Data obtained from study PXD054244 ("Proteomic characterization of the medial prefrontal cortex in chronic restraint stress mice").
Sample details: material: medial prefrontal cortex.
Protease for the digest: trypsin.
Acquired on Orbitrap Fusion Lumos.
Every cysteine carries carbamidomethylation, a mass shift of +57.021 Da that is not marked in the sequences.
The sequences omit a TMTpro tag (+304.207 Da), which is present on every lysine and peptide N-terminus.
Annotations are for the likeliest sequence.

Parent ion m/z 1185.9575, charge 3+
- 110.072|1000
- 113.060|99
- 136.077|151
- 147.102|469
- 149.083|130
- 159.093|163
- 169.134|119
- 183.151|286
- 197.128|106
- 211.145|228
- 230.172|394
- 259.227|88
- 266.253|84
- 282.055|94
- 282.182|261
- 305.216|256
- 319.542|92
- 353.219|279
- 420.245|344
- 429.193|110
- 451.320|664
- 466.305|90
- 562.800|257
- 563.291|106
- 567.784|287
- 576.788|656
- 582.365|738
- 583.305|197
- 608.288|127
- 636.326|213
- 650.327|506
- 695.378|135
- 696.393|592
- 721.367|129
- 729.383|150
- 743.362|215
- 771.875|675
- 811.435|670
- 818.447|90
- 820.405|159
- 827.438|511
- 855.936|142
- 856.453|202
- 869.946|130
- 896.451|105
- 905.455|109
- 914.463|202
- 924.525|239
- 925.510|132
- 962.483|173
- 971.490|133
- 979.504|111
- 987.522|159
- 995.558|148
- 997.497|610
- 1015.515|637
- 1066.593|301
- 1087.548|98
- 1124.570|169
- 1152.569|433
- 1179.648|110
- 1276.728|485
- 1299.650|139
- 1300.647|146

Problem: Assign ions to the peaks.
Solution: 451.320 is y1 +K; 582.365 is y2 +M; 811.435 is y4 +ND; 924.525 is y5 +I; 995.558 is y6 +A; 1066.593 is y7 +A; 1276.728 is y9 +PI; 420.245 is b1 +D; 583.305 is b2 +Y; 696.393 is b3 +L; 827.438 is b4 +M; 914.463 is b5 +S; 1015.515 is b6 +T; 1152.569 is b7 +H; 576.788 is b7^2+; 1299.650 is b8 +F; 650.327 is b8^2+; 743.362 is b9^2+ +W; 771.875 is b10^2+ +G; 820.405 is b11^2+ +P; 869.946 is b12^2+ +V; 905.455 is b13^2+ +A; 962.483 is b14^2+ +N; 896.451 is b5-H2O; 997.497 is b6-H2O; 567.784 is b7-H2O^2+; 987.522 is a6; 169.134 is internal-PV-CO; 183.151 is internal-LP-CO; 197.128 is internal-PV; 211.145 is internal-LP; 282.182 is internal-PIA; 353.219 is internal-PIAA; 429.193 is internal-ANWG; 466.305 is internal-PIAAI; 110.072 is imm. H; 136.077 is imm. Y; 159.093 is imm. W; 305.216 is whole tag; 1300.647 is b8 13C

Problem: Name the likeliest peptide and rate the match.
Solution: DYLMSTHFWGPVANWGLPIAAINDMK
Confidence: high